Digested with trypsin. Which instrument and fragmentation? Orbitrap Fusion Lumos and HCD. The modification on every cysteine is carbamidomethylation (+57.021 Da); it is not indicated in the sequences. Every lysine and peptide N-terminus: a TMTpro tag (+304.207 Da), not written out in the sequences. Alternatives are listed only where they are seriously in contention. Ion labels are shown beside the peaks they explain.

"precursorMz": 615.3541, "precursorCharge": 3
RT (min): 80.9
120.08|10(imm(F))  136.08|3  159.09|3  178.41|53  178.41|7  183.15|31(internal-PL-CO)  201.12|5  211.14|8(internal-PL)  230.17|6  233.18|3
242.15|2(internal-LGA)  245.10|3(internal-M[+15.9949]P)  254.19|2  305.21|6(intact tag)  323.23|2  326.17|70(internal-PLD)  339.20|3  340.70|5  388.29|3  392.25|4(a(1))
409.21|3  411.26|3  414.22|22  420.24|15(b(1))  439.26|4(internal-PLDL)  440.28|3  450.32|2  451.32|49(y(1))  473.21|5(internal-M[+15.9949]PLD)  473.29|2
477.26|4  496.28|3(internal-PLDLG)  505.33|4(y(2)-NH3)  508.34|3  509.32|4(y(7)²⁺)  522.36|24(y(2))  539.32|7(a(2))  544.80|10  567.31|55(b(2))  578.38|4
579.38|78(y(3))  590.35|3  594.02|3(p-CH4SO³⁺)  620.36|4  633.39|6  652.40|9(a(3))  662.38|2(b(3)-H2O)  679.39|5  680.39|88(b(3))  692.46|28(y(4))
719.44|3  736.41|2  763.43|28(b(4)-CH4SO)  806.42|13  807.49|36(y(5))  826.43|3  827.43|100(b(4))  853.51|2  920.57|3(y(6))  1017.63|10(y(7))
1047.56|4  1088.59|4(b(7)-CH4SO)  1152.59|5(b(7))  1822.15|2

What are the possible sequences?
DFIM[+15.9949]PLDLGAK
Match confidence: secure, 99%
Other contenders: none

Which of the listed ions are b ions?
b1, b2, b3, b4 and b7.

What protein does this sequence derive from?
D-2-hydroxyglutarate dehydrogenase, mitochondrial (D2HGDH, Q8N465), residues 185 to 195.

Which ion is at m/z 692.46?
The ion observed at m/z 692.46 is y(4). It represents the last 4 residues (LGAK), charge 1+.

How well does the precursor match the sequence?
Referenced to the computed m/z of 615.3543, the error is -0.3 ppm.